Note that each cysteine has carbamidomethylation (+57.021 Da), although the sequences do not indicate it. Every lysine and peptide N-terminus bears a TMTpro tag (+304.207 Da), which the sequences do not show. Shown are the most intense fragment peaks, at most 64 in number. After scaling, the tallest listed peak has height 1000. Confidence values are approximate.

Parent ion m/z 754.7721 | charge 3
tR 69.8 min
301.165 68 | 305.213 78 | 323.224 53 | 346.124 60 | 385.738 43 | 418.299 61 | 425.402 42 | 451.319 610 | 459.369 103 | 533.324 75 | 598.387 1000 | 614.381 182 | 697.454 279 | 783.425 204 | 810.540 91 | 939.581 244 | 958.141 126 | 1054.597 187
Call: LDRTFAVTDELVFK - almost certain, 99%
Modifications: only the fixed ones; Chemical formula: C92[13C]14H170N20[15N]4O29; Monoisotopic mass: 2261.2917 Da; Bond coverage: 8 of 13; Protein match: Coiled-coil domain-containing protein 22 (CCDC22, O60826); Position in protein: 532-545; Protein's organism: Homo sapiens; Residues whose order the peaks leave open: R3-T8
Annotated peaks:
301.165 68 = n/a | 305.213 78 = tag ion | 323.224 53 = n/a | 346.124 60 = int. TDE | 385.738 43 = n/a | 418.299 61 = b1 | 425.402 42 = n/a | 451.319 610 = y1 | 459.369 103 = n/a | 533.324 75 = b2 | 598.387 1000 = y2 | 614.381 182 = n/a | 697.454 279 = y3 | 783.425 204 = b11++ | 810.540 91 = y4 | 939.581 244 = y5 | 958.141 126 = n/a | 1054.597 187 = y6

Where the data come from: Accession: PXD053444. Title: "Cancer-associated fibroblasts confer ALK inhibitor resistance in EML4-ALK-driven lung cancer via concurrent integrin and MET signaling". Sample from Homo sapiens. Sample conditions: run type: fraction series; extract: whole proteome (no phospho-enrichment); tmt channels: vehicle (DMSO) or ALK inhibitor (AL1), monoculture or coculture with fibroblasts, 4 replicates each; fraction: 19. The proteins had been digested by trypsin. Acquisition instrument: Q Exactive.